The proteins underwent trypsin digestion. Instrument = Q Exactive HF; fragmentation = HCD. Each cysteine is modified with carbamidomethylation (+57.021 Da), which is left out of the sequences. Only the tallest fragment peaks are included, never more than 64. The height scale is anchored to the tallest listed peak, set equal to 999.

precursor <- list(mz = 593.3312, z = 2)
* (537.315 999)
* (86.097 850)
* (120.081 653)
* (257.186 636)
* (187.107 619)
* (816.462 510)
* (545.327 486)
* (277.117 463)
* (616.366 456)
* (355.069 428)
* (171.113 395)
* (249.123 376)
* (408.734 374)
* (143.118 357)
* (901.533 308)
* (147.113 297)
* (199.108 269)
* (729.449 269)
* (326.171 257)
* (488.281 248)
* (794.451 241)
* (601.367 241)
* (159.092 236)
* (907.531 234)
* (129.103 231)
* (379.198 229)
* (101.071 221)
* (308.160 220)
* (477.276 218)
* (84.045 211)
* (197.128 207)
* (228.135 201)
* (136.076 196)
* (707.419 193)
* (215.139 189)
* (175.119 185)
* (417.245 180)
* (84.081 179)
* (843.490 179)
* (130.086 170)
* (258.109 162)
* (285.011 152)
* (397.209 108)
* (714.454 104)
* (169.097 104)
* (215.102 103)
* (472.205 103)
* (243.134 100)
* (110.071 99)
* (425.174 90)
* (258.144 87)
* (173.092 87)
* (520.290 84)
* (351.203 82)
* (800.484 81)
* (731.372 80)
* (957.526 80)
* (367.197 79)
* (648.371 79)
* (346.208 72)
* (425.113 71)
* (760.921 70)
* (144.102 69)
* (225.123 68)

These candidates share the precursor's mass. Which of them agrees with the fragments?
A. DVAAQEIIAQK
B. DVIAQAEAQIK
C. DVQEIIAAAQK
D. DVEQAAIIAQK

Best fit: C
Ion types: b and y; matched: 3 for A, 2 for B, 9 for C and 5 for D.

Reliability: highly likely
Peak annotations:
  86.097 Imm-L/I
  187.107 a_2
  147.113 y_1
  488.281 y_5
  601.367 y_6
  129.103 y_1-H2O
  101.071 Imm-Q
  477.276 y_9-H2O 2+
  84.045 Imm-E-H2O
  417.245 y_4
  84.081 Imm-K-NH3
  843.490 y_8
  130.086 y_1-NH3
  714.454 y_7
  215.102 b_2
  472.205 b_4
  258.144 y_2-NH3
  346.208 y_3